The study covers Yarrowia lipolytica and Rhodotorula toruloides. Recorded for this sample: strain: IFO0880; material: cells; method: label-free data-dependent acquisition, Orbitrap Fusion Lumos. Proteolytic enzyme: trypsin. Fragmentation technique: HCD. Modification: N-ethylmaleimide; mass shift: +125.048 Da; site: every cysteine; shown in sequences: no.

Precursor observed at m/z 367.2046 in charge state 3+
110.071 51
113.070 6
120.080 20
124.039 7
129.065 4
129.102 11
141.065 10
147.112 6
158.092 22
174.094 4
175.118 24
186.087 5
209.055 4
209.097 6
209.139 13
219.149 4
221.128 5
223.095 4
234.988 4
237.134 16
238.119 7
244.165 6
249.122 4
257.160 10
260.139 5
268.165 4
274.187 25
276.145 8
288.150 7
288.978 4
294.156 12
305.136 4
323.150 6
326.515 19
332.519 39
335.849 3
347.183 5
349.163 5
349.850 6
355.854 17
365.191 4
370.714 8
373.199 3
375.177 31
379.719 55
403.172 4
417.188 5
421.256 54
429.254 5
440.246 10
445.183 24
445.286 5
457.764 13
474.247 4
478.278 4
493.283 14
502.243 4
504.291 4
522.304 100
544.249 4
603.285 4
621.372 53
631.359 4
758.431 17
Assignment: NAGVHVTFVR
Certainty: near certain
Chemical formula: C49H78N16O13
Calculated monoisotopic mass: 1098.5934 Da
Error: -1.3 ppm
Bond coverage: 9 of 9
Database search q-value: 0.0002
Observed mass: 1098.592 Da
Assigned peaks:
110.071	Imm-H
120.080	Imm-F
129.065	internal AG
158.092	a2
175.118	y1
186.087	b2
209.139	internal VH-CO
221.128	internal TF-CO
237.134	internal VH
249.122	internal TF
257.160	y2-NH3
274.187	y2
294.156	internal GVH
365.191	internal AGVH
370.714	y6-H2O 2+
379.719	y6 2+
421.256	y3
429.254	y7 2+
457.764	y8 2+
493.283	y9 2+
504.291	y4-H2O
522.304	y4
621.372	y5
758.431	y6